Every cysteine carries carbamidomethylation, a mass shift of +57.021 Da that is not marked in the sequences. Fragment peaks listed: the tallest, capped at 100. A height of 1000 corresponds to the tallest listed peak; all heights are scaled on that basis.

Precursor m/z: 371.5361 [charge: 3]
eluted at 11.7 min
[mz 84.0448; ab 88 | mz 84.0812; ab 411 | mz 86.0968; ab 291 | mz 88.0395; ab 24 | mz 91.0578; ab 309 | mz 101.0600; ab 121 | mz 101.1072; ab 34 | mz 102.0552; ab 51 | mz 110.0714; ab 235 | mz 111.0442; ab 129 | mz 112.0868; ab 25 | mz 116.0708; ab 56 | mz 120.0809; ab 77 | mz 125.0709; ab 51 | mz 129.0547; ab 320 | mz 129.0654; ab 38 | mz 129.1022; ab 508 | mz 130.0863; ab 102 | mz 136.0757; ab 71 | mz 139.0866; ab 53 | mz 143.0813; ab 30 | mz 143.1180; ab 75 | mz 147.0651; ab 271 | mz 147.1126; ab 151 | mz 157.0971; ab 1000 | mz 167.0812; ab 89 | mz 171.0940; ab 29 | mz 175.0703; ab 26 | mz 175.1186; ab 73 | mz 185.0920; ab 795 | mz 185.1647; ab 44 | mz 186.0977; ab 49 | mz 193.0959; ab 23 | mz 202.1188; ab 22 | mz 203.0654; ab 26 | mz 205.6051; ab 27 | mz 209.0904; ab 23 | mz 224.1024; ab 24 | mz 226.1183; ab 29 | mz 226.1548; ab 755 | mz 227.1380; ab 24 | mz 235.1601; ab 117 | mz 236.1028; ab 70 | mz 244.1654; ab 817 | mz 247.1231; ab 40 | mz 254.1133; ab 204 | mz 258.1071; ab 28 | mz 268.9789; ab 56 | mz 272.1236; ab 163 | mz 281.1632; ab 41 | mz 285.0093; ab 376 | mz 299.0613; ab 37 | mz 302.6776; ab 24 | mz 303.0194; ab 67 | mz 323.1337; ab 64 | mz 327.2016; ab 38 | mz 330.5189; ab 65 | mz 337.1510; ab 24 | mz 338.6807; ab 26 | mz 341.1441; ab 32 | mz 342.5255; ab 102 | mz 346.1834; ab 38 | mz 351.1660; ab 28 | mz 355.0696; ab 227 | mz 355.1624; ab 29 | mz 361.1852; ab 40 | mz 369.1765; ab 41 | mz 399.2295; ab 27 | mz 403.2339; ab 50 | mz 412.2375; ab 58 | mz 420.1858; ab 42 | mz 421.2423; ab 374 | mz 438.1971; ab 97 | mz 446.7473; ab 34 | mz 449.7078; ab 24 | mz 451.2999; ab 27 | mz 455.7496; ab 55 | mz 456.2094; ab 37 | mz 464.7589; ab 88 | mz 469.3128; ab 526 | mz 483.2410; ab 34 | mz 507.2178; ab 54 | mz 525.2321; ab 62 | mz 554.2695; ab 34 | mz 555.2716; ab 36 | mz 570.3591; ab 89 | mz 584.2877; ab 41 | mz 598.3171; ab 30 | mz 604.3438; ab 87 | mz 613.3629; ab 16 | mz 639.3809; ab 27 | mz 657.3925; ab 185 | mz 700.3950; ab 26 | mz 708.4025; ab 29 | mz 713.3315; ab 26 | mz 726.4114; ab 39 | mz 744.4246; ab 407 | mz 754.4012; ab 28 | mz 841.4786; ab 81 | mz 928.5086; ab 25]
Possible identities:
  SPSPSSTPKPK [98%]
Precursor mass error: -0.8 ppm
Matched intensity: 63%
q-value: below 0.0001
Neutral mass: 1111.586 Da
Labelled peaks:
* 84.0812 = imm K-NH3
* 101.1072 = imm K
* 129.1022 = y1-H2O
* 130.0863 = y1-NH3
* 147.1126 = y1
* 157.0971 = a2
* 167.0812 = b2-H2O
* 175.0703 = int SS
* 185.0920 = b2
* 186.0977 = b2 13C
* 226.1548 = y2-H2O
* 227.1380 = y2-NH3
* 235.1601 = y4++
* 244.1654 = y2
* 254.1133 = b3-H2O
* 272.1236 = b3
* 281.1632 = y8+++
* 327.2016 = int TPK
* 342.5255 = y10+++
* 351.1660 = b4-H2O
* 369.1765 = b4
* 412.2375 = y8-H2O++
* 421.2423 = y8++
* 438.1971 = b5-H2O
* 451.2999 = y4-H2O
* 455.7496 = y9-H2O++
* 456.2094 = b5
* 464.7589 = y9++
* 469.3128 = y4
* 525.2321 = b6-H2O
* 570.3591 = y5
* 598.3171 = int PSSTPK
* 639.3809 = y6-H2O
* 657.3925 = y6
* 726.4114 = y7-H2O
* 744.4246 = y7
* 841.4786 = y8
* 928.5086 = y9

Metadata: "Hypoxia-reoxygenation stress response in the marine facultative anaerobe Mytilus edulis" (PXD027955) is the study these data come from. Species sampled: Mytilus edulis. The study tests how isolated mitochondria of the blue mussel respond to acute hypoxia-reoxygenation stress (10 min anoxia then 15 min reoxygenation) compared with normoxic controls. Enriched mitochondrial phosphoproteins were analysed by label-free LC-MS/MS in five biological replicates per condition. Conditions of this sample: material: digestive gland mitochondria; extract: phosphoprotein enrichment; treatment: normoxic control. For digestion, trypsin was used. Instrument: Q Exactive.